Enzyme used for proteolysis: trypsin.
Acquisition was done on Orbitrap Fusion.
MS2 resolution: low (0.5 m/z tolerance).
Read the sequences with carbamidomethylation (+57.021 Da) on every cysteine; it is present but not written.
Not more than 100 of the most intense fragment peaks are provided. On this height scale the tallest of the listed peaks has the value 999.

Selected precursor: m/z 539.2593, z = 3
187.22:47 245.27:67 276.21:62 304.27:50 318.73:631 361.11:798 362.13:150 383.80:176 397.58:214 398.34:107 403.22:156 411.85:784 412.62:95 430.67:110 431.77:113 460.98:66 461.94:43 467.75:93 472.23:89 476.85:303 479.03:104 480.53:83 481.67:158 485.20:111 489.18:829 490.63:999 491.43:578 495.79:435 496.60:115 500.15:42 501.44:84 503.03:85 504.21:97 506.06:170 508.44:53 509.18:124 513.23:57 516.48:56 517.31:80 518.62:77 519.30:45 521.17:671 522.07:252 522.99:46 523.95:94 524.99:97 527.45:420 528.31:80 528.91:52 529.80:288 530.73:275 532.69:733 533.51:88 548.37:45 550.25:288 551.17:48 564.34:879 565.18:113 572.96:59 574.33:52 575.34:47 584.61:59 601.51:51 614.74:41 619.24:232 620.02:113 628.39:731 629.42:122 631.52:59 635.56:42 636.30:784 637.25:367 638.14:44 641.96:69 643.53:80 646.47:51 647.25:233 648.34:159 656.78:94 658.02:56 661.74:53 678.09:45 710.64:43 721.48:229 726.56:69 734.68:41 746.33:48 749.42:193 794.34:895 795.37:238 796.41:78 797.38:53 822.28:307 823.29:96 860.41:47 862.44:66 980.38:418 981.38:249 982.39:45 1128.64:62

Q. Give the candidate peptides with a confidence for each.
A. DRLDFFWFQGER
Match confidence: firm
Other contenders: none close

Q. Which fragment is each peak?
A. 318.73 is y5²⁺, 361.11 is y3, 362.13 is y3 M+1, 397.58 is b6²⁺, 411.85 is y6²⁺, 472.23 is a4 or y4-NH3, 481.67 is b7-H2O²⁺, 485.20 is y7²⁺, 489.18 is y4, 490.63 is b7²⁺, 500.15 is b4, 564.34 is b8²⁺, 628.39 is b9²⁺, 636.30 is y5, 637.25 is y5 M+1, 647.25 is b5, 656.78 is b10²⁺, 721.48 is b11²⁺, 794.34 is b6, 795.37 is b6 M+1, 822.28 is y6, 823.29 is y6 M+1, 980.38 is b7, 981.38 is b7 M+1

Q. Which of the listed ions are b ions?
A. b4, b5, b6, b7, b8, b9, b10 and b11.

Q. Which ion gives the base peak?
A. mz=490.63; ion=b7²⁺; description=the first 7 residues (DRLDFFW), charge 2+